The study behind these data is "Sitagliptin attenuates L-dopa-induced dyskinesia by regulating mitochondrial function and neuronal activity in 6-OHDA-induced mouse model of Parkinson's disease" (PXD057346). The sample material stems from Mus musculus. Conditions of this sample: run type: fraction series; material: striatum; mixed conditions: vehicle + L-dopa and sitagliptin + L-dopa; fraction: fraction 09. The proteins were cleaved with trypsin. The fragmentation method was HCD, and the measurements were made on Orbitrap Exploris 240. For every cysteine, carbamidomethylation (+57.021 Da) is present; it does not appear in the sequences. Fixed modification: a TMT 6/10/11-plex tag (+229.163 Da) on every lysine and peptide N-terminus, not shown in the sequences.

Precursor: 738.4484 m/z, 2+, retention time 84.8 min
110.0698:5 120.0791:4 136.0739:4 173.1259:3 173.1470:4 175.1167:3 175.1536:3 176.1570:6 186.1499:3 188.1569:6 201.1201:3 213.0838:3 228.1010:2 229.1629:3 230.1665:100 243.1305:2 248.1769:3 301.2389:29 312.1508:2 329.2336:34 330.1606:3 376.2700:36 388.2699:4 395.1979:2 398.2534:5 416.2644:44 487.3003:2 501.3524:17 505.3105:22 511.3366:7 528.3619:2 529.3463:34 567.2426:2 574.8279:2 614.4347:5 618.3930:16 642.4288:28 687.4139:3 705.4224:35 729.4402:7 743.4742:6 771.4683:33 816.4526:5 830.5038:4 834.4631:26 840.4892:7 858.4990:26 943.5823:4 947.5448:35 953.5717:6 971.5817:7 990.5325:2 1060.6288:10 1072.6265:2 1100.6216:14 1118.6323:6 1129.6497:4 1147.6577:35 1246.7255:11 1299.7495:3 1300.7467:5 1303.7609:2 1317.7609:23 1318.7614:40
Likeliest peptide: VSILESLEK
Reliability: almost certain
Not ruled out: nothing close
Mods: only the fixed ones
Molecular formula: C61[13C]8H120N12[15N]2O20
Calculated mass: 1474.9012 Da
Precursor error: -12.9 ppm
Explained intensity: 82%
Bond coverage: 8 of 8
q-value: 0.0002
Protein match: cAMP-dependent protein kinase type I-beta regulatory subunit (Prkar1b, P12849)
Position in protein: 253-261
Protein's organism: Mus musculus
Observed mass: 1474.882 Da
Residues the ladder does not order: none
Interpreted peaks: 230.1665 tag ion, 416.2644 b2, 376.2700 y1, 1147.6577 y8, 705.4224 y4, 947.5448 y6, 329.2336 b1, 529.3463 b3, 771.4683 b5, 301.2389 a1, 642.4288 b4, 858.4990 b6, 834.4631 y5, 505.3105 y2, 501.3524 a3, 618.3930 y3, 1100.6216 b8, 1060.6288 y7, 971.5817 b7, 511.3366 b3-18, 729.4402 p-18^2, 840.4892 b6-18, 743.4742 a5, 953.5717 b7-18, 398.2534 b2-18, 816.4526 y5-18, 614.4347 a4, 388.2699 a2, 1129.6497 y8-18, 830.5038 a6, 943.5823 a7, 201.1201 int. SI, 687.4139 y4-18, 173.1259 int. SI-28, 330.1606 int. LES, 487.3003 y2-18, 243.1305 int. LE, 312.1508 int. LES-18, 1072.6265 a8